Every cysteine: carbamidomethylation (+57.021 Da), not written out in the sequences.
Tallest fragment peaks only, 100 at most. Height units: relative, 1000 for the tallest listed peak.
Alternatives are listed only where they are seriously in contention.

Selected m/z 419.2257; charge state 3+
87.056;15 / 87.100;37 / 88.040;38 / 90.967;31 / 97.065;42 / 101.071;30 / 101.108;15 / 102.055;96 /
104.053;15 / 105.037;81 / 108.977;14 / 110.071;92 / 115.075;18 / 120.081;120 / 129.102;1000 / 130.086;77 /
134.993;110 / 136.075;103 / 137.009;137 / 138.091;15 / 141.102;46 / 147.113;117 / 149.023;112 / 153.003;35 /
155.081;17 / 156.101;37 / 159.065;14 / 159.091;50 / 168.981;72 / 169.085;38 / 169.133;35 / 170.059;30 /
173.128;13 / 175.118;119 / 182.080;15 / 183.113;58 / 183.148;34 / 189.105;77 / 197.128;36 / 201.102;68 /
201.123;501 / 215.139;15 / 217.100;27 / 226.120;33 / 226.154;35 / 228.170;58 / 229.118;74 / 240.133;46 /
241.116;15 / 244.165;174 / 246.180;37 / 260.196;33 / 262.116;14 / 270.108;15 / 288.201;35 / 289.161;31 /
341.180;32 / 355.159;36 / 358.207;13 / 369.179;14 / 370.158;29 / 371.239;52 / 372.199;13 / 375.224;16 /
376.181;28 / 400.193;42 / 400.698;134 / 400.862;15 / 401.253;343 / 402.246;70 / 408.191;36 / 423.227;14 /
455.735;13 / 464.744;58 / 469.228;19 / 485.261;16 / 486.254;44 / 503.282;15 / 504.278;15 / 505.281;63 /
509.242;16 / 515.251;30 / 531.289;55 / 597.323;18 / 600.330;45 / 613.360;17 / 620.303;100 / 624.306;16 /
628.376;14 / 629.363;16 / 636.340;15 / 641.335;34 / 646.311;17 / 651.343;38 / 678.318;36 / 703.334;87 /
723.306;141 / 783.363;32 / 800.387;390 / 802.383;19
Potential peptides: {"DLVKPGDENLR": "99%"}
Mods: none
Formula: C53H90N16O19
Monoisotopic mass: 1254.6568 Da
Matched intensity: 27%
Neutral mass: 1254.655 Da
Order not fixed by the main ion series: D1-L2
Fragment ions: [(175.118, "y1"), (288.201, "y2"), (402.246, "y3"), (531.289, "y4"), (646.311, "y5"), (703.334, "y6"), (800.387, "y7"), (400.698, "y7^2"), (464.744, "y8^2"), (229.118, "b2"), (783.363, "y7-NH3"), (455.735, "y8-H2O^2"), (88.040, "a1"), (201.123, "a2"), (270.108, "internal PGD"), (87.056, "Imm-N"), (101.108, "Imm-K"), (102.055, "Imm-E")]

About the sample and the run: Species in the dataset: Macaca mulatta and Rattus norvegicus. The proteins were cleaved with trypsin. Spectrometer: Q Exactive.